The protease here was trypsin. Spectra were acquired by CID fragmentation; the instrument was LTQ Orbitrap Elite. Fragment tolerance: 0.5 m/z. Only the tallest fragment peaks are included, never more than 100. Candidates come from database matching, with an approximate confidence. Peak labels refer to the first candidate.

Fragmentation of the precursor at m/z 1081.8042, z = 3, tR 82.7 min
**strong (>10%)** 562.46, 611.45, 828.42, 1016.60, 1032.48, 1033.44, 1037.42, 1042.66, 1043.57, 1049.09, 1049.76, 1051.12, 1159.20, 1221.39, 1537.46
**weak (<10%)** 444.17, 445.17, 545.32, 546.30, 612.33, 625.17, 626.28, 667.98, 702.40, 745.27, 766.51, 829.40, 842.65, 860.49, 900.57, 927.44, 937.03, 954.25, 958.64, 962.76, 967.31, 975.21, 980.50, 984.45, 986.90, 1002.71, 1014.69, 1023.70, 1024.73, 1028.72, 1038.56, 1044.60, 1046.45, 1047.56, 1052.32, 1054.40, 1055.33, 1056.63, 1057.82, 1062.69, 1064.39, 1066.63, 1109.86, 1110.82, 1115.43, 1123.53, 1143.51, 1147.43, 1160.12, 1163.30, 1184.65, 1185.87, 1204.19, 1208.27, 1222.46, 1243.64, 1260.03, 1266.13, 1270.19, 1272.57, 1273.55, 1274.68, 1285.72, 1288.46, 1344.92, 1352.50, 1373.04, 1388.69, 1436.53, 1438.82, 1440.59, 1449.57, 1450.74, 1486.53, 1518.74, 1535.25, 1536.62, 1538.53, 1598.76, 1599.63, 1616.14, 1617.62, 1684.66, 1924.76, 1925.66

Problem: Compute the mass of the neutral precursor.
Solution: 3242.391 Da, obtained as 3 × (m/z − 1.00728).

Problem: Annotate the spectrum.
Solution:
| m/z | ion |
|---|---|
| 1221.39 | y10 |
| 611.45 | y10++ |
| 937.03 | y15++ |
| 1051.12 | y17++ |
| 1159.20 | y19++ |
| 1266.13 | y21++ |
| 1536.62 | y26++ |
| 927.44 | b9 |
| 1014.69 | b10 |
| 1143.51 | b11 |
| 1123.53 | y10-H3PO4 |
| 562.46 | y10-H3PO4++ |
| 702.40 | y12-H3PO4++ |
| 766.51 | y13-H3PO4++ |
| 1066.63 | y18-H3PO4++ |
| 1272.57 | b23-H3PO4++ |
| 828.42 | y7 or b8 |
| 1049.09 | precursor-H3PO4+++ |
| 1222.46 | y10 iso1 |

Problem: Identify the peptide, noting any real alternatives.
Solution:
  ATTPQLTDVSEDLDQQS[Phospho]LPS[Phospho]EPEEALNR: 99%

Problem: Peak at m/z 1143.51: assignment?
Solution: That peak, m/z 1143.51, is b11: the first 11 residues (ATTPQLTDVSE), charge 1+.

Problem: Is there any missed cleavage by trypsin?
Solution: There are none.